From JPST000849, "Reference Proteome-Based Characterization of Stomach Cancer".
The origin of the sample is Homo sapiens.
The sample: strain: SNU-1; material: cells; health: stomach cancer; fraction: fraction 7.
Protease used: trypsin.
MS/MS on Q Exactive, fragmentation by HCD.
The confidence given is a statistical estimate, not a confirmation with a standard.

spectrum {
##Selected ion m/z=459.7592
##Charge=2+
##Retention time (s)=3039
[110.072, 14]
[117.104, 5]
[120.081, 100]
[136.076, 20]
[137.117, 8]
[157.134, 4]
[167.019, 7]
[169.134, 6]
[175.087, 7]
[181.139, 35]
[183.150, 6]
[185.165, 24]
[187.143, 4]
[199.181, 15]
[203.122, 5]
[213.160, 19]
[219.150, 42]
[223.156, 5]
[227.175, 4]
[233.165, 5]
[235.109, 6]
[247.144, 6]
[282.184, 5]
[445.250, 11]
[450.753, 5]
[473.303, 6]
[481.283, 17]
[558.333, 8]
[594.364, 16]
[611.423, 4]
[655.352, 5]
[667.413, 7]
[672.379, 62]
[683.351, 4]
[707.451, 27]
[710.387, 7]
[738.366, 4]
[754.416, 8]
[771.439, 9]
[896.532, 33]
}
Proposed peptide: FVNLYTR[+6.0201] 99%
Chemical formula: C37[13C]6H65N11O11 | Theoretical neutral mass: 917.5066 Da | Precursor mass error: -3.0 ppm | Matched intensity: 54% | Backbone bonds with an ion: 6 of 6 | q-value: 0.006
Assignments: 120.081 -> imm. F; 136.076 -> imm. Y; 181.139 -> y1+; 219.150 -> a2+; 247.144 -> b2+; 282.184 -> y2+; 445.250 -> y3+; 450.753 -> p-H2O++; 558.333 -> y4+; 655.352 -> y5-NH3+; 672.379 -> y5+; 754.416 -> y6-NH3+; 771.439 -> y6+